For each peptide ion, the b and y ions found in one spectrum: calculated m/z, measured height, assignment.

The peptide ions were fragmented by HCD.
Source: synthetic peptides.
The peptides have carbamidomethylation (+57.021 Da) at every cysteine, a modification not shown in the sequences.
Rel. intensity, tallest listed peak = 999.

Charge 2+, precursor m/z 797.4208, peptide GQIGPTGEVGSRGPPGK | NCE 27
peak 147.113 12 (y1)
peak 186.087 572 (b2)
peak 299.171 114 (b3)
peak 301.187 48 (y3)
peak 356.193 114 (b4)
peak 398.240 92 (y4)
peak 455.261 96 (y5)
peak 554.293 50 (b6)
peak 611.315 61 (b7)
peak 611.362 42 (y6)
peak 619.828 454 (y13^2)
peak 647.331 54 (b14^2)
peak 648.339 999 (y14^2)
peak 698.394 54 (y7)
peak 704.881 738 (y15^2)
peak 740.357 52 (b8)
peak 755.416 296 (y8)
peak 839.426 38 (b9)
peak 854.484 226 (y9)
peak 983.527 90 (y10)
peak 1040.548 233 (y11)
peak 1139.580 63 (b12)
peak 1141.596 78 (y12)
peak 1196.602 73 (b13)
peak 1238.649 368 (y13)
peak 1295.670 425 (y14)
peak 1408.754 84 (y15)

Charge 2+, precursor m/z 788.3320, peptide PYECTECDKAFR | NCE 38
peak 175.119 355 (y1)
peak 261.123 759 (b2)
peak 322.187 139 (y2)
peak 390.166 318 (b3)
peak 393.224 241 (y3)
peak 398.692 35 (y6^2)
peak 513.737 42 (y8^2)
peak 521.319 999 (y4)
peak 550.197 71 (b4)
peak 593.753 140 (y9^2)
peak 636.346 168 (y5)
peak 658.274 81 (y10^2)
peak 739.806 102 (y11^2)
peak 780.287 40 (b6)
peak 796.377 478 (y6)
peak 925.420 380 (y7)
peak 1026.467 549 (y8)
peak 1186.498 794 (y9)
peak 1315.541 742 (y10)
peak 1478.604 357 (y11)

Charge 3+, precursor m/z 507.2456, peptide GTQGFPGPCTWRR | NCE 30
peak 159.076 75 (b2)
peak 175.119 101 (y1)
peak 287.135 10 (b3)
peak 438.219 43 (y6^2)
peak 466.730 97 (y7^2)
peak 515.256 999 (y8^2)
peak 588.790 142 (y9^2)
peak 617.301 797 (y10^2)
peak 673.309 217 (b12^2)
peak 681.330 288 (y11^2)

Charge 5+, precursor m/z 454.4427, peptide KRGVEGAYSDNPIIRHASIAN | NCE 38
peak 133.061 999 (y1)
peak 204.098 78 (y2)
peak 285.203 95 (b2)
peak 314.182 79 (b6^2)
peak 349.701 397 (b7^2)
peak 384.709 50 (y7^2)
peak 431.233 250 (b8^2)
peak 441.293 89 (b4)
peak 474.749 160 (b9^2)
peak 475.251 118 (y5)
peak 532.262 544 (b10^2)
peak 570.336 249 (b5)
peak 589.283 344 (b11^2)
peak 627.357 173 (b6)
peak 637.810 83 (b12^2)
peak 698.394 590 (b7)
peak 821.421 60 (y15^2)
peak 828.944 152 (b15^2)
peak 861.458 173 (b8)
peak 1063.517 184 (b10)
peak 1177.560 85 (b11)

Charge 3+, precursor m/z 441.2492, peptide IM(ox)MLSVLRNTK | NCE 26
peak 147.113 37 (y1)
peak 248.160 8 (y2)
peak 261.127 98 (b2)
peak 392.167 60 (b3)
peak 409.248 69 (y7^2)
peak 465.790 163 (y8^2)
peak 518.305 29 (y4)
peak 531.310 999 (y9^2)
peak 592.283 18 (b5)
peak 604.828 759 (y10^2)
peak 631.389 62 (y5)
peak 730.457 21 (y6)
peak 817.489 136 (y7)
peak 930.573 51 (y8)

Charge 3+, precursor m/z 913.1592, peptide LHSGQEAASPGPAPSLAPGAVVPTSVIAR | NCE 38
peak 175.119 131 (y1)
peak 246.156 34 (y2)
peak 251.150 234 (b2)
peak 338.182 78 (b3)
peak 359.240 32 (y3)
peak 362.175 14 (b7^2)
peak 372.224 40 (y7^2)
peak 395.204 17 (b4)
peak 397.693 6 (b8^2)
peak 421.758 5 (y8^2)
peak 441.209 16 (b9^2)
peak 458.309 26 (y4)
peak 518.246 18 (b11^2)
peak 523.262 89 (b5)
peak 545.341 44 (y5)
peak 566.773 18 (b12^2)
peak 583.848 27 (y12^2)
peak 619.367 14 (y13^2)
peak 646.388 39 (y6)
peak 650.818 17 (b14^2)
peak 652.305 122 (b6)
peak 694.334 13 (b15^2)
peak 723.342 140 (b7)
peak 743.441 839 (y7)
peak 750.876 8 (b16^2)
peak 786.394 5 (b17^2)
peak 794.379 208 (b8)
peak 842.509 286 (y8)
peak 881.411 282 (b9)
peak 941.578 165 (y9)
peak 978.464 15 (b10)
peak 1012.615 62 (y10)
peak 1035.485 103 (b11)
peak 1069.636 122 (y11)
peak 1132.538 8 (b12)
peak 1166.689 999 (y12)
peak 1203.575 149 (b13)
peak 1237.726 150 (y13)
peak 1350.810 22 (y14)
peak 1387.660 11 (b15)
peak 1437.842 19 (y15)
peak 1500.744 14 (b16)
peak 1534.895 52 (y16)
peak 1571.781 23 (b17)

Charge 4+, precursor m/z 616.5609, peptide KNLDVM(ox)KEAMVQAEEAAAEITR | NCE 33
peak 175.119 884 (y1)
peak 276.167 165 (y2)
peak 295.169 49 (y5^2)
peak 330.687 47 (y6^2)
peak 356.229 67 (b3)
peak 389.251 372 (y3)
peak 425.886 41 (b11^3)
peak 471.256 142 (b4)
peak 518.293 562 (y4)
peak 523.271 172 (b9^2)
peak 570.325 104 (b5)
peak 588.791 321 (b10^2)
peak 589.330 999 (y5)
peak 638.325 294 (b11^2)
peak 644.331 70 (y12^2)
peak 660.367 830 (y6)
peak 702.355 198 (b12^2)
peak 717.360 158 (b6)
peak 731.405 548 (y7)
peak 737.873 196 (b13^2)
peak 802.395 208 (b14^2)
peak 860.447 446 (y8)
peak 866.916 200 (b15^2)
peak 989.490 157 (y9)
peak 1060.527 92 (y10)